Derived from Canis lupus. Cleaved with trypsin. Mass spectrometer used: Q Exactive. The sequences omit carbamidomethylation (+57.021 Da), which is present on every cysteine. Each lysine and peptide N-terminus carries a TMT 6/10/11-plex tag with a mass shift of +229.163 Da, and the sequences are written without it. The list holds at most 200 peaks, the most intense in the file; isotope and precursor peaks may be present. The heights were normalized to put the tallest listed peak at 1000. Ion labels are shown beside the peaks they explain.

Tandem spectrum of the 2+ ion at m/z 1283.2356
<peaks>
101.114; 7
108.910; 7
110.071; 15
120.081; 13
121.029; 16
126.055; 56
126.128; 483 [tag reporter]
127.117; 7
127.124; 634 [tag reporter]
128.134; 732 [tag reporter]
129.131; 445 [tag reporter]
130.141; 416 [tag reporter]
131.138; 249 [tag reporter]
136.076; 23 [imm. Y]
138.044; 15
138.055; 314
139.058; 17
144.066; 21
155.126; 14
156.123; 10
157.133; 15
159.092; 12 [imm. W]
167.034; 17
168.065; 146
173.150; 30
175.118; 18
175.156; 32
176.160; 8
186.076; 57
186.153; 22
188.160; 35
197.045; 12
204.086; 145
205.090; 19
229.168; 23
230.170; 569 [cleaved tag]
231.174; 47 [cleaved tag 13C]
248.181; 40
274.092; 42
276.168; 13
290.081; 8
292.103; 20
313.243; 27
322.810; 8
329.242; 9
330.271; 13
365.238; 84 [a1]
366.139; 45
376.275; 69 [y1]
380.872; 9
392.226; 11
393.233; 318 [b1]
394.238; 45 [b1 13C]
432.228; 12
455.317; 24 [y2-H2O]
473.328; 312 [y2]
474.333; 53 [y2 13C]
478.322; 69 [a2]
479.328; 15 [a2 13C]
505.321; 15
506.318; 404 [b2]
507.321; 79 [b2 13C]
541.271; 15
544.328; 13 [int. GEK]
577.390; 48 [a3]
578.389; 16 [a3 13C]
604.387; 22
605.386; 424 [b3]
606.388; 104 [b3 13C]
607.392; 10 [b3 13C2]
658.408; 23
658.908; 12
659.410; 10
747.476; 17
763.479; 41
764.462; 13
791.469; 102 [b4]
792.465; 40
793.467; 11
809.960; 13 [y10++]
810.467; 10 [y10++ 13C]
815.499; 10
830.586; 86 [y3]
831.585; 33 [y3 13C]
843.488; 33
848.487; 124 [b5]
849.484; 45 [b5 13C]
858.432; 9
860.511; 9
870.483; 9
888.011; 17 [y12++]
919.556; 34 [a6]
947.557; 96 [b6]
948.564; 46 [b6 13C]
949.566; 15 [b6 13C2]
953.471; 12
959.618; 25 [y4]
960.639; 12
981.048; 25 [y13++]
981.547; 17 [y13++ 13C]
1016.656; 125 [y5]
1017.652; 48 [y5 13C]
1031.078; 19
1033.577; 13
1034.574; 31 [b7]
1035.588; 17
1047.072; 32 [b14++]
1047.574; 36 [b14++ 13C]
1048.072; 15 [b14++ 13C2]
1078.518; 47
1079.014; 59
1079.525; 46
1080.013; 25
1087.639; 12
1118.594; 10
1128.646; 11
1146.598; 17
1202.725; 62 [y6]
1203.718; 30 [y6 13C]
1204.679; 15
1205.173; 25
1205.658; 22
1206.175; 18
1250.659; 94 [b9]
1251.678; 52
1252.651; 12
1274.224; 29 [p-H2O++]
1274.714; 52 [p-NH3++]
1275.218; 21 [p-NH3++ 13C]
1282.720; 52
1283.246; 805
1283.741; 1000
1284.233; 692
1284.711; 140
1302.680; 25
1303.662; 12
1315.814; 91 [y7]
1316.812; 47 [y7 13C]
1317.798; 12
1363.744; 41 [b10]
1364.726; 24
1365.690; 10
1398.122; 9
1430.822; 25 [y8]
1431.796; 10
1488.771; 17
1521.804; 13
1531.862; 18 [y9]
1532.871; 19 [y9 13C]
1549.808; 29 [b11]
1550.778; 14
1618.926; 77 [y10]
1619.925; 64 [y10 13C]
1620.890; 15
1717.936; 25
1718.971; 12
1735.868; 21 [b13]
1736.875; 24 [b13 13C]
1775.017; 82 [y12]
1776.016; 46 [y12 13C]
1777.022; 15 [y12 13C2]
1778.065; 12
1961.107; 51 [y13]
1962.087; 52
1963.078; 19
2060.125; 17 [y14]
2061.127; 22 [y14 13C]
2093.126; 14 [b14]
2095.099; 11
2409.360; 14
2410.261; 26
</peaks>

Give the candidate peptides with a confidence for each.
- YLVWGVSTDLWGEKPK (prob. 99%)

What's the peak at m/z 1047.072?
m/z: 1047.072 | Ion: b14++ | Description: the first 14 residues (YLVWGVSTDLWGEK), charge 2+

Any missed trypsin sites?
No missed sites.

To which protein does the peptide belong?
Complement C3 (C3, A0A8C0NYP3), residues 1652 to 1667.